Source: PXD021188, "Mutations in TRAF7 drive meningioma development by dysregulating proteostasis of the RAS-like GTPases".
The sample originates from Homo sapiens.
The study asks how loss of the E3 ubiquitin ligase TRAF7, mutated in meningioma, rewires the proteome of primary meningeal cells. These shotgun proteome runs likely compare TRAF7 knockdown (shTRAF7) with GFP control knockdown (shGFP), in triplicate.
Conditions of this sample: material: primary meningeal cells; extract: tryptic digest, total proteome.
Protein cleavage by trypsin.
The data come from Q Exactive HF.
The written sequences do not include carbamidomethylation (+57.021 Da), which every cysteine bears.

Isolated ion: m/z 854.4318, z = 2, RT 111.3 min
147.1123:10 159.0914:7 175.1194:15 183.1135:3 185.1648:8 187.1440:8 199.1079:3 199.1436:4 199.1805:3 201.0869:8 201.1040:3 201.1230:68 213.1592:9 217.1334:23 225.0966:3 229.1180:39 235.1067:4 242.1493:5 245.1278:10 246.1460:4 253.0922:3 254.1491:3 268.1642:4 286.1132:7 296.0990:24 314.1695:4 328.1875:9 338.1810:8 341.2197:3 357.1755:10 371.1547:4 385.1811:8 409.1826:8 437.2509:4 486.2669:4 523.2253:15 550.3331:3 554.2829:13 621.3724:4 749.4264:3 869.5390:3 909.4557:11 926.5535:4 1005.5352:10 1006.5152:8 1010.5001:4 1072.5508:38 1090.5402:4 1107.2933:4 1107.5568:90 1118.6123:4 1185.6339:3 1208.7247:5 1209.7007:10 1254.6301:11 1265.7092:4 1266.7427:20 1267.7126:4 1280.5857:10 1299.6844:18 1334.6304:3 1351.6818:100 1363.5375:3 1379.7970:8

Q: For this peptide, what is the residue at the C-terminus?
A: The residue is arginine (R).

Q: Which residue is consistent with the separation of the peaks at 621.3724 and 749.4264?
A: Peak-to-peak difference 128.0540; matches glutamine (Q), residue mass 128.0586.

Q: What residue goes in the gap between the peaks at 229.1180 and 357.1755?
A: Spacing 128.0575 -> glutamine (Q), residue mass 128.0586.

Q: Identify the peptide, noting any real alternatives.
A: DLQPFPTCQALVYR
Confidence in the match: almost certain, 99%

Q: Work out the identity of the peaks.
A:
ion	m/z
y11	1351.6818
y9	1107.5568
a2	201.1230
b2	229.1180
int. PF-CO	217.1334
y1	175.1194
y9^2+	554.2829
y10	1254.6301
y7	909.4557
b3	357.1755
int. PF	245.1278
int. LV	213.1592
y2	338.1810
int. LV-CO	185.1648
int. LQ	242.1493
y8	1010.5001
y3	437.2509
y5	621.3724
int. LQPF	486.2669
y9-NH3	1090.5402
int. PT	199.1079
y6	749.4264
y4	550.3331

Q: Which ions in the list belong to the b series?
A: b2 and b3.

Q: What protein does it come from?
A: Ribosome biogenesis protein BOP1 (BOP1, Q14137), residues 397 to 410.

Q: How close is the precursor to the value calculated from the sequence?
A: The calculated m/z is 854.4298, so the error is +2.4 ppm.

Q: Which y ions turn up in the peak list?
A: y1, y2, y3, y4, y5, y6, y7, y8, y9, y10 and y11.